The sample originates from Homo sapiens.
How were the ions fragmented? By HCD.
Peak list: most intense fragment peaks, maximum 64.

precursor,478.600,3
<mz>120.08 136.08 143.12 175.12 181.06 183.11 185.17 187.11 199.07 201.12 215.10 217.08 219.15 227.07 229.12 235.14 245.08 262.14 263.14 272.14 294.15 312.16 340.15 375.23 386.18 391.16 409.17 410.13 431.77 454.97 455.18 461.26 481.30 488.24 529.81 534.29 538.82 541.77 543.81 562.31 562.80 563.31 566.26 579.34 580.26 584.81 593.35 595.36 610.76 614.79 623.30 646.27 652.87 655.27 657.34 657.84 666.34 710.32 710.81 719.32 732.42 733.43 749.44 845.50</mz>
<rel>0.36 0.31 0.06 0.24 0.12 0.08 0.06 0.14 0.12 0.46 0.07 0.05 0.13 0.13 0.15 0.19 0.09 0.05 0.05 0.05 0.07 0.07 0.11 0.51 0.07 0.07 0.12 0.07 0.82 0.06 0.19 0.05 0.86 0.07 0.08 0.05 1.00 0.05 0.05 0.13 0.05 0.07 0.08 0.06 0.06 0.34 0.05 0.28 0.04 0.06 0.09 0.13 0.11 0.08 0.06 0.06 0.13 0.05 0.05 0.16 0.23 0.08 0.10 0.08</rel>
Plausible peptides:
- EDIDVIGLTFRR	secure, 99%
Mods: none | Monoisotopic mass: 1432.7674 Da | Share of listed intensity explained: 63% | Source protein: S-arrestin (SAG, P10523) | Observed mass: 1432.778 Da | Order not fixed by the main ion series: G7-L8, T9-R11
Peak annotations: y(1) (175.12); y(4) (579.34); y(6) (749.44); y(6)++ (375.23); y(7)++ (431.77); y(8)++ (481.30); y(9)++ (538.82); y(10)++ (595.36); y(11)++ (652.87); b(2) (245.08); y(3)-NH3 (461.26); y(4)-NH3 (562.31); y(6)-NH3 (732.42); y(7)-NH3 (845.50); y(9)-H2O++ (529.81); b(2)-H2O (227.07); b(3)-H2O (340.15); b(4)-H2O (455.18); a(2) (217.08); int(DV-CO) (187.11); int(DI-CO) (201.12); int(DV) (215.10); int(DI) (229.12); imm F (120.08)